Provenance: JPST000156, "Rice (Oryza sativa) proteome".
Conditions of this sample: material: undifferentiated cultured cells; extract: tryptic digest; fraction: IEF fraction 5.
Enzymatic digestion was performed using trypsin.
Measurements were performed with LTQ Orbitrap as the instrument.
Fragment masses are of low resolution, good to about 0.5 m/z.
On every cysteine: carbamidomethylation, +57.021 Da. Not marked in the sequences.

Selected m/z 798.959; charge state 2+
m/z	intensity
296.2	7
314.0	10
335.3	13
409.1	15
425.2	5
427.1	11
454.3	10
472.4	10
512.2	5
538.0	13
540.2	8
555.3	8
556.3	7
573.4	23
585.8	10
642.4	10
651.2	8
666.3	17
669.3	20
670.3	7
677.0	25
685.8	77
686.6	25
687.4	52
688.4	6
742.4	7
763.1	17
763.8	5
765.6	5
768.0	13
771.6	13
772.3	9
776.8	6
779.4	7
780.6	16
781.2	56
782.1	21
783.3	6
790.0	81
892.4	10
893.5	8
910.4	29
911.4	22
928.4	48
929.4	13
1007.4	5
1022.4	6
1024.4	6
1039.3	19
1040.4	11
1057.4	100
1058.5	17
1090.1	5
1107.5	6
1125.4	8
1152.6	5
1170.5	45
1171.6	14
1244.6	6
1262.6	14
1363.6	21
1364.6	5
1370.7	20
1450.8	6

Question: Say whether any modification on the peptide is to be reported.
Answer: No, none.

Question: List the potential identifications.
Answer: LISLLEQINTHTSK [0.99]

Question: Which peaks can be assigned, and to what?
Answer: 296.2 b(3)-H2O, 314.0 b(3), 409.1 b(4)-H2O, 427.1 b(4), 512.2 a(5), 540.2 b(5), 555.3 y(5)-H2O, 573.4 y(5), 585.8 y(10)^2, 642.4 y(11)^2, 651.2 b(6)-H2O, 669.3 b(6), 685.8 y(12)^2, 687.4 y(6), 688.4 y(6) 13C, 742.4 y(13)^2, 779.4 b(7)-H2O, 790.0 prec-H2O^2, 892.4 b(8)-H2O, 910.4 b(8) or y(8)-H2O, 928.4 y(8), 929.4 y(8) 13C, 1007.4 b(9)-NH3, 1024.4 b(9), 1057.4 y(9), 1058.5 y(9) 13C, 1107.5 b(10)-H2O, 1125.4 b(10), 1152.6 y(10)-H2O, 1170.5 y(10), 1171.6 y(10) 13C, 1244.6 b(11)-H2O, 1262.6 b(11), 1363.6 b(12), 1364.6 b(12) 13C, 1370.7 y(12), 1450.8 b(13)

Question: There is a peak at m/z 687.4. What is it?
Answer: That's y(6) at m/z 687.4, in other words the last 6 residues (NTHTSK), charge 1+.

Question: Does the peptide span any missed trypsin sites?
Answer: None were missed.

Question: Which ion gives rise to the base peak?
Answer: The signal at m/z 1057.4 corresponds to y(9), namely the last 9 residues (EQINTHTSK), charge 1+.